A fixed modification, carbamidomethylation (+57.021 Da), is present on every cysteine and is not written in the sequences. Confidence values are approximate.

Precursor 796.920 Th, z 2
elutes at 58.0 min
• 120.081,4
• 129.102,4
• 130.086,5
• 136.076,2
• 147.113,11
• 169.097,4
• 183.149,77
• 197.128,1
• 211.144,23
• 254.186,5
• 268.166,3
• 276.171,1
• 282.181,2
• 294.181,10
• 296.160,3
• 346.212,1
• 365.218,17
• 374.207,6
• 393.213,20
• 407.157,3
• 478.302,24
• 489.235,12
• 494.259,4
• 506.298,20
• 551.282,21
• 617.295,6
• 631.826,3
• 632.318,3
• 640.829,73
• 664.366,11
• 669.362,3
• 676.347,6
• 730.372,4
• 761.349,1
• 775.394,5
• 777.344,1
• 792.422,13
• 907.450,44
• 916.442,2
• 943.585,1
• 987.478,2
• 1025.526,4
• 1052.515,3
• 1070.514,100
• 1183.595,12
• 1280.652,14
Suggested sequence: QLAPIYDQLGEAFK
How sure: 99%
Chemical formula: C74H113N17O22; Matched intensity: 92%; Bonds covered: 12 of 13; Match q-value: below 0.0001; Measured neutral mass: 1591.825 Da
Fragment matches: y1+ 147.113, y2+ 294.181, y3+ 365.218, y4+ 494.259, y5+ 551.282, y6+ 664.366, y7+ 792.422, y8+ 907.450, y9+ 1070.514, y10+ 1183.595, y11+ 1280.652, y11++ 640.829, y12++ 676.347, y1-H2O+ 129.102, y1-NH3+ 130.086, y2-H2O+ 276.171, y7-NH3+ 775.394, y11-H2O++ 631.826, y11-NH3++ 632.318, b3-NH3+ 296.160, b4-NH3+ 393.213, b5-NH3+ 506.298, b6-NH3+ 669.362, b9-NH3+ 1025.526, AP internal 169.097, PI-CO internal 183.149, PI internal 211.144, LAP internal 282.181, PIY internal 374.207, YDQ internal 407.157, PIYD internal 489.235, PIYDQ internal 617.295, PIYDQL internal 730.372, imm. F 120.081, imm. Y 136.076

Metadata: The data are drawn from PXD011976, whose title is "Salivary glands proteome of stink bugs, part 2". Taxon: Nezara viridula. Recorded for this sample: material: salivary glands; sex and stage: mature female; extract: soluble protein extract, trypsin digest. Proteolysis was carried out with trypsin. The data come from Q Exactive Plus.